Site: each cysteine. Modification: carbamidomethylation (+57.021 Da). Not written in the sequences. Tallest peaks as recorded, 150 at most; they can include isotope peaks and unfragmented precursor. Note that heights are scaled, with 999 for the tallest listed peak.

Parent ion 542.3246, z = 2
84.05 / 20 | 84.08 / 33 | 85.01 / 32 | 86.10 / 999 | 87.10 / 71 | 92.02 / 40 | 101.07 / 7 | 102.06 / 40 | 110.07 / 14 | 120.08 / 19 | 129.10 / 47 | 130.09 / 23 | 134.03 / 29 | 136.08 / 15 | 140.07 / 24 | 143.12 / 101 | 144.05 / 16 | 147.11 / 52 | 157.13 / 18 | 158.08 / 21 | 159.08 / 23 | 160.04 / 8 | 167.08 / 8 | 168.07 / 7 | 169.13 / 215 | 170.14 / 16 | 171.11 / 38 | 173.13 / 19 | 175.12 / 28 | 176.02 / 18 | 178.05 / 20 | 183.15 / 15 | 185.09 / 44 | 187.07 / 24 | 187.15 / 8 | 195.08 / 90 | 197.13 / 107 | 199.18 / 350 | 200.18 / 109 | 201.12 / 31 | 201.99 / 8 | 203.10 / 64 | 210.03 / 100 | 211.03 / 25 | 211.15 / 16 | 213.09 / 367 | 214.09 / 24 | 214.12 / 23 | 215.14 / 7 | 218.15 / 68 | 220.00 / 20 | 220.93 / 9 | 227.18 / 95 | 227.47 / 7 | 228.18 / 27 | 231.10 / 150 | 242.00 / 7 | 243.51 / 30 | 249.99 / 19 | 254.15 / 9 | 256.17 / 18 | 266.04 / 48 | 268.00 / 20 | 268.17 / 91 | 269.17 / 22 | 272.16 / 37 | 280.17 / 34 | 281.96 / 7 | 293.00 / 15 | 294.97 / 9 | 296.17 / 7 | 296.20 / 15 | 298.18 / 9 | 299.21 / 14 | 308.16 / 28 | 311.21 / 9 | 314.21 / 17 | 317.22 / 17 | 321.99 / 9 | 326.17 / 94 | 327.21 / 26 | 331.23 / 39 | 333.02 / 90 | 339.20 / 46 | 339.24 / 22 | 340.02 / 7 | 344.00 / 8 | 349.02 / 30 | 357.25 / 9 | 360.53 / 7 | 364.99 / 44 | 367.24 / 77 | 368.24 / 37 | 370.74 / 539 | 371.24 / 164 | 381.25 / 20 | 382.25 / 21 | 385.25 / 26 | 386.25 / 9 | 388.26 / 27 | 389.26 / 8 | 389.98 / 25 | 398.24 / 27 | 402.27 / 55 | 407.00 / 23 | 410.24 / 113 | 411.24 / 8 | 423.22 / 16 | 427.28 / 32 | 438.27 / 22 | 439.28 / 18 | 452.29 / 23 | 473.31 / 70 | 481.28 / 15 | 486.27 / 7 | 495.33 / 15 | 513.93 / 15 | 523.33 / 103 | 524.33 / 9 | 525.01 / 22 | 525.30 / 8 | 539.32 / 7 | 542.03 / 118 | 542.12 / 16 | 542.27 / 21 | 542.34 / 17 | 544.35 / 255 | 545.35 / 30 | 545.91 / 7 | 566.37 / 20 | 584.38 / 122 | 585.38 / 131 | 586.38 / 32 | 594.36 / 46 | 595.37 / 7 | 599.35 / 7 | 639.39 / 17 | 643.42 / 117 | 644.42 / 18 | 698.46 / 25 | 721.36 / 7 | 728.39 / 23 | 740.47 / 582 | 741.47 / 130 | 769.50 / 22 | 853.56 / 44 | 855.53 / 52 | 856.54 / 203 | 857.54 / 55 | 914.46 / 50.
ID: ETLPVAAALAK
ID confidence: 99%
Modified residues: none
Matched intensity: 61%
Bond coverage: 9 of 10
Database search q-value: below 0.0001
Neutral mass: 1082.635 Da
Order not shown by the fragments: E1-T2
Fragment ions: 147.11 y1, 218.15 y2, 331.23 y3, 402.27 y4, 473.31 y5, 544.35 y6, 643.42 y7, 740.47 y8, 370.74 y8++, 853.56 y9, 427.28 y9++, 231.10 b2, 129.10 y1-H2O, 130.09 y1-NH3, 201.12 y2-NH3, 314.21 y3-NH3, 385.25 y4-NH3, 213.09 b2-H2O, 326.17 b3-H2O, 423.22 b4-H2O, 102.06 a1, 203.10 a2, 143.12 internal VA-CO, 169.13 internal PV-CO, 171.11 internal VA, 183.15 internal LP-CO, 187.15 internal TL-CO, 197.13 internal PV, 211.15 internal LP, 214.12 internal AAA, 215.14 internal TL, 256.17 internal AAL, 268.17 internal PVA, 339.20 internal PVAA, 381.25 internal LPVA, 410.24 internal PVAAA, 523.33 internal PVAAAL, 84.05 Imm-E-H2O, 84.08 Imm-K-NH3, 86.10 Imm-L/I, 87.10 Imm-L/I isotope, 170.14 internal PV-CO isotope, 214.09 b2-H2O isotope, 269.17 internal PVA isotope, 371.24 y8++ isotope, 386.25 y4-NH3 isotope, 524.33 internal PVAAAL isotope, 545.35 y6 isotope, 644.42 y7 isotope, 741.47 y8 isotope

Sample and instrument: Digest: trypsin. Instrument | Q Exactive.